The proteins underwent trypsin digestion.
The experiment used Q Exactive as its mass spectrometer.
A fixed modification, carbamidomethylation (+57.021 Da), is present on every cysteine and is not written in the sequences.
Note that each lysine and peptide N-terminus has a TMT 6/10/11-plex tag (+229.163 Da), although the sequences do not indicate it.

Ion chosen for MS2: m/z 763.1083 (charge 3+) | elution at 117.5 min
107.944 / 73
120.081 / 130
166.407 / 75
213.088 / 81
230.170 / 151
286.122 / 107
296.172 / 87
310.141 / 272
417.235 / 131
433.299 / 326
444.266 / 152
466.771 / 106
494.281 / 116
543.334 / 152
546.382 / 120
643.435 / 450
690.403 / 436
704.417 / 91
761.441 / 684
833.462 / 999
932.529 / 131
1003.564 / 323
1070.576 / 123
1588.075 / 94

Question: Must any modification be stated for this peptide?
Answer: Modifications to report: none.

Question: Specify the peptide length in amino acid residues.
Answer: The peptide has 17 residues.

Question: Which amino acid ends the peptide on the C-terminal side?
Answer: It is lysine (K).

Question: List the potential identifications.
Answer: VDVFAPPDFILNSPIGK
Conf.: confident, 99%

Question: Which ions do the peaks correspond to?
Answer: 761.441: b5, 643.435: y4, 690.403: b4, 433.299: y2, 310.141: internal PPD, 444.266: b2, 543.334: b3, 230.170: cleaved tag, 120.081: Imm-F, 1070.576: b8, 546.382: y3, 213.088: internal PD

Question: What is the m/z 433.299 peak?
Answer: The signal at m/z 433.299 corresponds to y2, namely the last 2 residues (GK), charge 1+.

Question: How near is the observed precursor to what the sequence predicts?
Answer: The deviation from the calculated m/z of 763.1083 is +0.1 ppm.